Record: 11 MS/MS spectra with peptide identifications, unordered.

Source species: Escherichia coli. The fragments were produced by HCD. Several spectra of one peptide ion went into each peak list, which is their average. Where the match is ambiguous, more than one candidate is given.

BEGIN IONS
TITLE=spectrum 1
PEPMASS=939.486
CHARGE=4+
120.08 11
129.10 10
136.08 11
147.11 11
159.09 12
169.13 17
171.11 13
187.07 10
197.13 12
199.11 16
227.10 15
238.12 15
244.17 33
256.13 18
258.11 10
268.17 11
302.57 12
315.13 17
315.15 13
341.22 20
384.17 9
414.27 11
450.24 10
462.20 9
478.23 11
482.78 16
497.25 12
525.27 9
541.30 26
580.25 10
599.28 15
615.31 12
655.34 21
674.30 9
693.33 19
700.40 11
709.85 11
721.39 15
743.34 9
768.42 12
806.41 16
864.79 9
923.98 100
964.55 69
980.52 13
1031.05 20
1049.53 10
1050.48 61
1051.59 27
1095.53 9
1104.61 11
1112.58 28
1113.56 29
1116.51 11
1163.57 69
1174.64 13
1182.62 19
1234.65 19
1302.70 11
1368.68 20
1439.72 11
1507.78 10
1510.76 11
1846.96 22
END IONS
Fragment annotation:
mz,ion
147.11,y1
450.24,y4
1049.53,y9
525.27,y9++
1234.65,y11
1507.78,y14
1846.96,y17
923.98,y17++
980.52,y18++
1031.05,y19++
1112.58,y20++
864.79,y24+++
187.07,b2
258.11,b3
580.25,b6
693.33,b7
806.41,b8
1050.48,b10
1163.57,b11
709.85,b14++
129.10,y1-H2O
171.11,internal GI
199.11,internal PT
227.10,internal PE
238.12,internal PTG-H2O
256.13,internal PTG
315.13,internal EAN
136.08,Y immonium
Peptide: GEANAHLIEDIPTGIYTIPEISSVGKTEQQLTAMK (high)
Elemental formula: C164H268N42O56S | Order taken from the database: G1-E2, N4-H6, E9-D10, P12-G14, P19-I21, S22-V24, G25-K26, T27-L31, T32-M34

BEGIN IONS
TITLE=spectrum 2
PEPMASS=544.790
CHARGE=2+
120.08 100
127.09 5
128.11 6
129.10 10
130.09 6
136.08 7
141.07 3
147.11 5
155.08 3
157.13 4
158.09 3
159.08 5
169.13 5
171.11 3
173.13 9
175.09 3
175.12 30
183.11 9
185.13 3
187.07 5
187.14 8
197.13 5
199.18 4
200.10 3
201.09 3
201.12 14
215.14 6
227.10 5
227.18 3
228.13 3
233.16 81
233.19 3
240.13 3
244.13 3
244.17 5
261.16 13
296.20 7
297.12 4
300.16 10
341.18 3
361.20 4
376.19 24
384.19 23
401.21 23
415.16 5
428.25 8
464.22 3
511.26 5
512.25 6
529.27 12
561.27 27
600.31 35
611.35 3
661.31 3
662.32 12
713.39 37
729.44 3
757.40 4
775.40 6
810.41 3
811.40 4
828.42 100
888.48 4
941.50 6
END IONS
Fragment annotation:
mz,ion
175.12,y1
401.21,y3
529.27,y4
600.31,y5
713.39,y6
828.42,y7
941.50,y8
261.16,b2
376.19,b3
158.09,y1-NH3
384.19,y3-NH3
511.26,y4-H2O
512.25,y4-NH3
810.41,y7-H2O
811.40,y7-NH3
233.16,a2
157.13,internal LA-CO
185.13,internal LA
200.10,internal AQ
227.10,internal PE
300.16,internal DLA
120.08,F immonium
Peptide: FIDLAQPER (high)
Elemental formula: C49H77N13O15 | Order taken from the database: P7-E8

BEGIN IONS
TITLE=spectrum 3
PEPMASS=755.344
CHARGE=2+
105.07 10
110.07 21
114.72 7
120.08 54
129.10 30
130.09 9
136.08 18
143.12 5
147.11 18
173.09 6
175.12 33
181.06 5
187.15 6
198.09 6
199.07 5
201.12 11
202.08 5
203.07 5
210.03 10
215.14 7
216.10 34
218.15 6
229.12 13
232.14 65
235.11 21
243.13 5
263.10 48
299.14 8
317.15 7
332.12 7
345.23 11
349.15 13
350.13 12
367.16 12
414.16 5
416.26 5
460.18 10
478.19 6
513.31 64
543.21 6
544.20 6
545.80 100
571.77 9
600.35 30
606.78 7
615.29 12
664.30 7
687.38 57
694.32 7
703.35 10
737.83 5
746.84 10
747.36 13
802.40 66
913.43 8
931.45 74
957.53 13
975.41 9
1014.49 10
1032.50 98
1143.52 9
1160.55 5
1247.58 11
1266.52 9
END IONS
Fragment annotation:
mz,ion
175.12,y1
232.14,y2
345.23,y3
416.26,y4
513.31,y5
600.35,y6
687.38,y7
802.40,y8
931.45,y9
1032.50,y10
1160.55,y11
1247.58,y12
263.10,b2
350.13,b3
478.19,b4
913.43,y9-H2O
1014.49,y10-H2O
1143.52,y11-NH3
571.77,y11-H2O++
615.29,y12-H2O++
332.12,b3-H2O
460.18,b4-H2O
235.11,a2
198.09,internal SQ-H2O
203.07,internal DS
216.10,internal SQ
299.14,internal SQT-H2O
317.15,internal SQT
120.08,F immonium
Peptide: FDSQTEDSSPAIGR (high)
Elemental formula: C62H96N18O26 | Species: Escherichia coli | Order taken from the database: F1-D2

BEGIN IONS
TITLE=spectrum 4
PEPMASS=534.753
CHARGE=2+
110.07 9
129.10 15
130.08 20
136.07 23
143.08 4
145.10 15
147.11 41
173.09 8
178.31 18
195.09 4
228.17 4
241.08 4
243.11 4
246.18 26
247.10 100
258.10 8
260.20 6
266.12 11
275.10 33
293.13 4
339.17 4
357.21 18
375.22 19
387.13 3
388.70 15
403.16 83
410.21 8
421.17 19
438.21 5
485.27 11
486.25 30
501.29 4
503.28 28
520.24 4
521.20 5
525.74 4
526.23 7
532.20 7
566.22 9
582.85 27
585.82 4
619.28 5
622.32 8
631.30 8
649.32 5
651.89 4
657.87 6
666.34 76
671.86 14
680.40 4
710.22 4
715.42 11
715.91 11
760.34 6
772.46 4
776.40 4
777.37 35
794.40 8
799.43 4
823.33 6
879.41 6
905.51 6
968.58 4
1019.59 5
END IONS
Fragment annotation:
mz,ion
147.11,y1
246.18,y2
375.22,y3
503.28,y4
666.34,y5
794.40,y6
275.10,b2
403.16,b3
566.22,b4
129.10,y1-H2O
130.08,y1-NH3
228.17,y2-H2O
357.21,y3-H2O
485.27,y4-H2O
486.25,y4-NH3
649.32,y5-NH3
777.37,y6-NH3
388.70,y6-H2O++
247.10,a2
526.23,parent-NH3++
258.10,internal QE
421.17,internal YQE
520.24,internal YQEV
136.07,Y immonium
Peptide: E(-18.01)YQYQEVK (high)
Elemental formula: C49H69N11O16 | Species: Escherichia coli | Order taken from the database: E1-Y2

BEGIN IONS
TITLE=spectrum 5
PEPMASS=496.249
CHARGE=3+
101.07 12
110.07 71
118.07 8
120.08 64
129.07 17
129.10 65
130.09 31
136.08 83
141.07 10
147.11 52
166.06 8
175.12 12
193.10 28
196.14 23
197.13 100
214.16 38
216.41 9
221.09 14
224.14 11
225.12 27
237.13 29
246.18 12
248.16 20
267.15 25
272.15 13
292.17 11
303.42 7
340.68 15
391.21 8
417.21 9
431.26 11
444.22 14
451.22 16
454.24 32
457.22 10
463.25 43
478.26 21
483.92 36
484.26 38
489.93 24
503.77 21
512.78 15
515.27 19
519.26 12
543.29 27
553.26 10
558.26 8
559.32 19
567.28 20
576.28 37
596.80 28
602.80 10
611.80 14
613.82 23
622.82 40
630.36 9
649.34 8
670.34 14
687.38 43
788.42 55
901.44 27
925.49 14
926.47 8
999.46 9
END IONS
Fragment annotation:
mz,ion
175.12,y1
901.44,y8
451.22,y8++
515.27,y9++
596.80,y10++
670.34,y11++
543.29,y4-H2O
272.15,y4-H2O++
267.15,a2
120.08,F immonium
136.08,Y immonium
Peptide: FFYKGPADEKER (high)
Elemental formula: C69H99N17O20 | Species: Escherichia coli | Order taken from the database: G5-E11

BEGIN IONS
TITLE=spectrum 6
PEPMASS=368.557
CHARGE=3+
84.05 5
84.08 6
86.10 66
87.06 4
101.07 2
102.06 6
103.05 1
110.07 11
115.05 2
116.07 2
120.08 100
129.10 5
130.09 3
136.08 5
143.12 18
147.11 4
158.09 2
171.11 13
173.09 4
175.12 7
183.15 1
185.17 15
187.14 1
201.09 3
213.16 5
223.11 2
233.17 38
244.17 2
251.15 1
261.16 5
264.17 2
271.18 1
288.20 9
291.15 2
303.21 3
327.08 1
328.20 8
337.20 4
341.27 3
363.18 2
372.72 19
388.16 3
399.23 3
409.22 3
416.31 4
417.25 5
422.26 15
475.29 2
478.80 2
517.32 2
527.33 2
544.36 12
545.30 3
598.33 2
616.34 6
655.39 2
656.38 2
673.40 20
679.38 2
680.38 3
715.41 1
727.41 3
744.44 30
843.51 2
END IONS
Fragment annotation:
mz,ion
147.11,y1
303.21,y2
544.36,y4
673.40,y5
337.20,y5++
744.44,y6
372.72,y6++
843.51,y7
422.26,y7++
478.80,y8++
261.16,b2
129.10,y1-H2O
130.09,y1-NH3
527.33,y4-NH3
264.17,y4-NH3++
655.39,y5-H2O
656.38,y5-NH3
328.20,y5-H2O++
727.41,y6-NH3
233.17,a2
143.12,internal VA-CO
171.11,internal VA
173.09,internal AE-CO
185.17,internal IV-CO
201.09,internal AE
213.16,internal IV
84.05,E-H2O immonium
84.08,K-NH3 immonium
86.10,L/I immonium
101.07,Q immonium
102.06,E immonium
120.08,F immonium
Peptide: FIVAEQLRK (high)
Elemental formula: C51H86N14O13 | Order taken from the database: Q6-L7

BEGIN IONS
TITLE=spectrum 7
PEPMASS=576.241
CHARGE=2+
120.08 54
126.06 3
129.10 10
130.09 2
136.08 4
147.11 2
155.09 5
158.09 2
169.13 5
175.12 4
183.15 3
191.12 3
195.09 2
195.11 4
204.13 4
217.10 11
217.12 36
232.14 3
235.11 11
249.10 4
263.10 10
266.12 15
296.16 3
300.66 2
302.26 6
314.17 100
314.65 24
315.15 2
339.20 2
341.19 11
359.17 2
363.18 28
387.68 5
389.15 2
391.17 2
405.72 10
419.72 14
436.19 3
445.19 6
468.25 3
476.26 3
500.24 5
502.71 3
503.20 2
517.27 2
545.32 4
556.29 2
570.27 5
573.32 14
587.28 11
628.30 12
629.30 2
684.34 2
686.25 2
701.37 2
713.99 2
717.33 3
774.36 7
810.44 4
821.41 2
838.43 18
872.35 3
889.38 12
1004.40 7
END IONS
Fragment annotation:
mz,ion
147.11,y1
204.13,y2
341.19,y3
570.27,y5
717.33,y6
359.17,y6++
774.36,y7
387.68,y7++
889.38,y8
445.19,y8++
1004.40,y9
502.71,y9++
263.10,b2
129.10,y1-H2O
130.09,y1-NH3
872.35,y8-NH3
436.19,y8-H2O++
235.11,a2
120.08,F immonium
503.20,y9++ isotope
Peptide: FDN(+0.98)GFNDHGK (high)
Elemental formula: C50H66N14O18 | Species: Escherichia coli | Order taken from the database: N6-D7

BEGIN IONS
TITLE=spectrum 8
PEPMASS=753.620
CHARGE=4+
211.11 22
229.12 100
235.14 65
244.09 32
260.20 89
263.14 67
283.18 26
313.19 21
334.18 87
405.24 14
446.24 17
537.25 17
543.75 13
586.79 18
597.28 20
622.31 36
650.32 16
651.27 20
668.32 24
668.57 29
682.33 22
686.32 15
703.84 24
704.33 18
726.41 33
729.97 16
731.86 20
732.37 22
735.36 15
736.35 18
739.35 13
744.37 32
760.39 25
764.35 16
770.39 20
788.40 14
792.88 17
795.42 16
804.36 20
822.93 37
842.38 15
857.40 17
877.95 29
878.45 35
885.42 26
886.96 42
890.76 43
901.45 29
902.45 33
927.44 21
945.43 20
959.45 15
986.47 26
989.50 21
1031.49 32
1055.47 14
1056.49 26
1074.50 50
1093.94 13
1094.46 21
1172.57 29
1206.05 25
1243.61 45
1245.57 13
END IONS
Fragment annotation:
mz,ion
260.20,y2
795.42,y6
989.50,y8
650.32,y10++
792.88,y13++
857.40,y14++
1031.49,y17++
890.76,y22+++
668.32,y22++++
229.12,b2
211.11,b2-H2O
770.39,b7-NH3
1245.57,b21-H2O++
283.18,internal PGK
446.24,internal PGKY
668.57,y22++++ isotope
Peptide: EVLPGKYYPNHEAVDFYGHYKEDIK (fairly high)
Elemental formula: C141H199N33O41 | Species: Escherichia coli | Order taken from the database: E1-V2, P4-Y8, P9-H11, A13-D15, F16-Y17, G18-H19, Y20-D23, I24-K25

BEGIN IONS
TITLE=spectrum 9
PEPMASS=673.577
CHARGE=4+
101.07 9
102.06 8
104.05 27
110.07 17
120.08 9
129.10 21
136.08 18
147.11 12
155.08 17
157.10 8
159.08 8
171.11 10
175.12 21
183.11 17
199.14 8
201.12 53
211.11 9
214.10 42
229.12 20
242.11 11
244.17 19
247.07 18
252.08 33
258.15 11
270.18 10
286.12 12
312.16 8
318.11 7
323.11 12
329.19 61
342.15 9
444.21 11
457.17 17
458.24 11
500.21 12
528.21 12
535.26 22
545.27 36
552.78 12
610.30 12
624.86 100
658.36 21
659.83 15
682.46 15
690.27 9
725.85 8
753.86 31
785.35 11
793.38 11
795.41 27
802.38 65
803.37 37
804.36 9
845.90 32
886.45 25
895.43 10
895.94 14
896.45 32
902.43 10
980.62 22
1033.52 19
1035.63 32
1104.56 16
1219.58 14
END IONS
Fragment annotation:
mz,ion
175.12,y1
329.19,y3
458.24,y4
545.27,y5
658.36,y6
795.41,y7
896.45,y8
1033.52,y9
1104.56,y10
552.78,y10++
1219.58,y11
610.30,y11++
659.83,y12++
753.86,y14++
802.38,y15++
535.26,y15+++
845.90,y16++
895.43,y17++
229.12,b2
690.27,b7
902.43,b9
312.16,y3-NH3
793.38,y15-H2O++
211.11,b2-H2O
342.15,b3-H2O
457.17,b4-H2O
528.21,b5-H2O
785.35,b8-H2O
102.06,a1
201.12,a2
155.08,internal PG
159.08,internal AS
171.11,internal GL
199.14,internal VV
242.11,internal SPG
247.07,internal MD
258.15,internal SGL
270.18,internal GLV
286.12,internal PGM
318.11,internal MDA
500.21,internal PGMVD
104.05,M immonium
110.07,H immonium
895.94,y17++ isotope
Peptide: EVMDASGLVVSPGMVDAHTHISEPGR (high)
Elemental formula: C113H183N33O39S2 | Species: Escherichia coli | Order taken from the database: E1-V2, M3-G7, L8-V9, G13-M14, P24-G25

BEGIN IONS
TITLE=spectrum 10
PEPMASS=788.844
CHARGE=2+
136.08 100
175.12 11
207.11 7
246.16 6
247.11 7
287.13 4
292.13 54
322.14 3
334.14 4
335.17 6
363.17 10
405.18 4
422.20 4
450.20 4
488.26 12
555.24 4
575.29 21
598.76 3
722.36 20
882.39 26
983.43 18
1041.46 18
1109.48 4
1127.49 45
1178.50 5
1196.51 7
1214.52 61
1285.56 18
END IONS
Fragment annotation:
mz,ion
175.12,y1
246.16,y2
488.26,y5
575.29,y6
722.36,y7
882.39,y8
983.43,y9
1127.49,y11
1214.52,y12
1285.56,y13
292.13,b3
363.17,b4
450.20,b5
1109.48,y11-H2O
555.24,y11-H2O++
1196.51,y12-H2O
598.76,y12-H2O++
335.17,a4
422.20,a5
322.14,internal YAS
136.08,Y immonium
Peptide: GAYASSGTC(+57.02)FSGNAAR (high)
Elemental formula: C64H97N21O24S | Species: Escherichia coli | Order taken from the database: G1-Y3, S6-G7, G12-A14

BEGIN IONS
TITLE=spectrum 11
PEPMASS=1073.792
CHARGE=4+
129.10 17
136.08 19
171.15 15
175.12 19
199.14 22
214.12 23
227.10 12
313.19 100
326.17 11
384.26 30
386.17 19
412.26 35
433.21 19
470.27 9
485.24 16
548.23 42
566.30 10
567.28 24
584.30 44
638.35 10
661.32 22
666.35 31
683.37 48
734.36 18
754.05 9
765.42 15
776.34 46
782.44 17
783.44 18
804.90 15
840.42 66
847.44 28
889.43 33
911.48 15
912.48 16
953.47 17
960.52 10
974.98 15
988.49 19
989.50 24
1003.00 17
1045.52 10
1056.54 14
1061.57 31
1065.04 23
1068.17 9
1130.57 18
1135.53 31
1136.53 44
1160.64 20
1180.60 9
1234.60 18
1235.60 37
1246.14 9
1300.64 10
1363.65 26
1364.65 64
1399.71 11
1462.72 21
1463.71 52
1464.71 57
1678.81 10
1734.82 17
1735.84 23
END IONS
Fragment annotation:
mz,ion
734.36,y6
847.44,y7
960.52,y8
1061.57,y9
1160.64,y10
1464.71,y26++
804.90,b16++
840.42,b17++
953.47,b19++
1003.00,b20++
129.10,y1-H2O
1462.72,b15-NH3
1130.57,b23-H2O++
1180.60,b24-NH3++
326.17,internal PEV
136.08,Y immonium
Peptide: GAKPAARPQETSVADEAPEVTATVISYDNYVTILDEETLK (fairly high)
Elemental formula: C187H299N47O68 | Order taken from the database: G1-A14, D15-E16, P18-E19, T21-Y30, D35-K40